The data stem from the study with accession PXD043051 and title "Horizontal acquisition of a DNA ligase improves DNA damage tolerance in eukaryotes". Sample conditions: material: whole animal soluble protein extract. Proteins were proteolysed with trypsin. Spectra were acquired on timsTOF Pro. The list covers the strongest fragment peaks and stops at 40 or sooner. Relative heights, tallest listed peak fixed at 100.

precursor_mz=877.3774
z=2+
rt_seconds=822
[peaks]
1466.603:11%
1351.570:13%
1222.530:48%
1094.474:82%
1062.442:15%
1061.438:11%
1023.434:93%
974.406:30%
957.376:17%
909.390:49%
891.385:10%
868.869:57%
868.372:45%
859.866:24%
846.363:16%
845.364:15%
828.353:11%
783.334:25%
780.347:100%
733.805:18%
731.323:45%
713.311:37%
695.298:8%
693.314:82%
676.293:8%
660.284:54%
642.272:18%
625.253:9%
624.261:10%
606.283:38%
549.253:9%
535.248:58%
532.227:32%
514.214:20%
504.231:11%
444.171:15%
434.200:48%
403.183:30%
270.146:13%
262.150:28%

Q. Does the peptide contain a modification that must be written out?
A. Yes; deamidation on Q9.

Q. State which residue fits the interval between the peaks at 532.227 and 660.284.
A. The spacing comes out at 128.057. That corresponds to glutamine (Q), residue mass 128.059.

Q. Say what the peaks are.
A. y2 +SR 262.150, y4 +GD 434.200, y5 +T 535.248, y6 +A 606.283, y7 +S 693.314, y8 +S 780.347, y9 +Q[Deamidated] 909.390, y10 +N 1023.434, y11 +A 1094.474, y12 +Q 1222.530, y13 +E 1351.570, y13^2 676.293, y14 +D 1466.603, y14^2 733.805, y15^2 +V 783.334, b4 403.183, b5 +E 532.227, b6 +Q 660.284, b7 +A 731.323, b8 +N 845.364, b9 +Q[Deamidated] 974.406, b10 +S 1061.438, y9-18 891.385, b3-18 270.146, b5-18 514.214, b6-18 642.272, b7-18 713.311, b9-17 957.376, a5 504.231, precursor-18^2 868.372, precursor-17^2 868.869, internal DEQA 444.171, b8 isotope 846.363

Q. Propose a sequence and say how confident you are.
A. STVDEQANQ[Deamidated]SSATGDSR [99%]